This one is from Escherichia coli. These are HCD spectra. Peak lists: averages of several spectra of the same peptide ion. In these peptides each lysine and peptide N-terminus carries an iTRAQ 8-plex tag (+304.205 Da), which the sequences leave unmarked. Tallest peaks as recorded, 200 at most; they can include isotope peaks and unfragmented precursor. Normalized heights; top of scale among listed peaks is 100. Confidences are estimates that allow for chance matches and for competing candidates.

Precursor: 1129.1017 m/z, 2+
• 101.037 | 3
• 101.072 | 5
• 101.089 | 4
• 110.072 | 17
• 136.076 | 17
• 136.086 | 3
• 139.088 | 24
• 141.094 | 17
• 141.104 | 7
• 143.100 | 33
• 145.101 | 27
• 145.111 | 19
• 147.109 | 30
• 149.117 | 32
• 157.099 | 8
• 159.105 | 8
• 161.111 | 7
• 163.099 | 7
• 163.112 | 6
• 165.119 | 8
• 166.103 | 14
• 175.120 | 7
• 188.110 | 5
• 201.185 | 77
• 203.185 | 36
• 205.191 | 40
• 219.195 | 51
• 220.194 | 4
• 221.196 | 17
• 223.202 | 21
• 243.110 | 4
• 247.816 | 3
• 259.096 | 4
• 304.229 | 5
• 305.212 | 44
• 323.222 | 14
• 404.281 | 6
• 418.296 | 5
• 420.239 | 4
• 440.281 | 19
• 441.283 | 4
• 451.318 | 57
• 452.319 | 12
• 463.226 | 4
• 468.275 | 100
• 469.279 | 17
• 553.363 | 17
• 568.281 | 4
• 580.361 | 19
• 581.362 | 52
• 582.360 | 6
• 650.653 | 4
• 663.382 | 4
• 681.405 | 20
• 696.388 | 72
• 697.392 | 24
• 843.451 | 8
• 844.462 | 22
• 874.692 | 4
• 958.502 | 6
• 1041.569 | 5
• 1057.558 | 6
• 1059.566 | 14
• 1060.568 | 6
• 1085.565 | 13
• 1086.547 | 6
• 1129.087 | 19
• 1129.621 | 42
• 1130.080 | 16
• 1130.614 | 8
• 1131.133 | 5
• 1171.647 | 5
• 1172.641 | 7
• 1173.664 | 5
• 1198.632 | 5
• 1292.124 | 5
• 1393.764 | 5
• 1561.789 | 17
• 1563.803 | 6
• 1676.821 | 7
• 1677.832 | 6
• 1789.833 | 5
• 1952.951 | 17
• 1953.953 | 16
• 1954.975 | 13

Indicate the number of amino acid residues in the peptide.
It contains 13 residues.

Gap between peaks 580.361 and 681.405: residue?
Taking the difference yields 101.044, in agreement with threonine (T), residue mass 101.048.

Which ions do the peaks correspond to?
{"101.072": "immonium Q", "136.076": "immonium Y", "243.110": "int NQ", "305.212": "tag ion", "440.281": "a1", "441.283": "a1 iso1", "451.318": "y1", "452.319": "y1 iso1", "468.275": "b1", "469.279": "b1 iso1", "553.363": "a2", "580.361": "y2", "581.362": "b2", "582.360": "b2 iso1", "663.382": "y3-H2O", "681.405": "y3", "696.388": "b3", "697.392": "b3 iso1", "843.451": "b4", "844.462": "y4", "1041.569": "y6-H2O", "1057.558": "a6", "1059.566": "y6", "1060.568": "y6 iso1", "1085.565": "b6", "1129.087": "parent++", "1172.641": "y7", "1173.664": "y7 iso1", "1198.632": "b7", "1561.789": "y10", "1676.821": "y11", "1677.832": "y11 iso1", "1789.833": "b12-NH3"}

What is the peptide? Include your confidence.
YLN[+0.9840]FNQLSQYTEK, probability 99%

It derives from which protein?
Aconitate hydratase B (acnB, P36683), residues 843 to 855.